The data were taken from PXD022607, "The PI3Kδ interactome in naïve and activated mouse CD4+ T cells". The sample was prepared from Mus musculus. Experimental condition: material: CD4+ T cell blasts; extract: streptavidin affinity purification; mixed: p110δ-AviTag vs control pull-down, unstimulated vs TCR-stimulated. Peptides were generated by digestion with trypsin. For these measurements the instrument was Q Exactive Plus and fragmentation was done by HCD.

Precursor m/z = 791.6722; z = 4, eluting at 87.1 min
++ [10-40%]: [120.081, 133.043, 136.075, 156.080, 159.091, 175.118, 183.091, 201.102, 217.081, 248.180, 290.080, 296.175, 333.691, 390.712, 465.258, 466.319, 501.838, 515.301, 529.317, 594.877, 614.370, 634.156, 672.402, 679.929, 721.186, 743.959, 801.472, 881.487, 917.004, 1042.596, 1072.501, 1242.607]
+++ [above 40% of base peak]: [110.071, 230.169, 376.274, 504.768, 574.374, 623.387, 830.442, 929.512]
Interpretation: (tmt)-DLGVTDVLC(cam)EAC(cam)DQLGWAK(tmt)PTK(tmt)
Conf.: 0.99
Mods: a TMT 6/10/11-plex tag on the N-terminus, carbamidomethylation on C9, carbamidomethylation on C12, a TMT 6/10/11-plex tag on K19 and a TMT 6/10/11-plex tag on K22 | Molecular formula: C130[13C]12H230N31[15N]3O42S2 | Monoisotopic mass: 3162.6662 Da | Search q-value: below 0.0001 | Protein match: Probable ATP-dependent RNA helicase DDX47 (Ddx47, Q9CWX9) | Measured neutral mass: 3162.660 Da
Annotation: 230.169 -> cleaved tag, 830.442 -> b6, 574.374 -> y3, 623.387 -> y7(2+), 929.512 -> b7, 376.274 -> y1, 614.370 -> b4, 1042.596 -> b8, 515.301 -> b3, 133.043 -> imm(C(cam)), 466.319 -> y4(2+), 501.838 -> y5(2+), 290.080 -> internal-C(cam)E, 594.877 -> y6(2+), 217.081 -> internal-TD, 881.487 -> y11(2+), 679.929 -> y8(2+), 672.402 -> internal-GWAK(tmt), 159.091 -> imm(W), 801.472 -> y10(2+), 743.959 -> y9(2+), 917.004 -> y12(2+)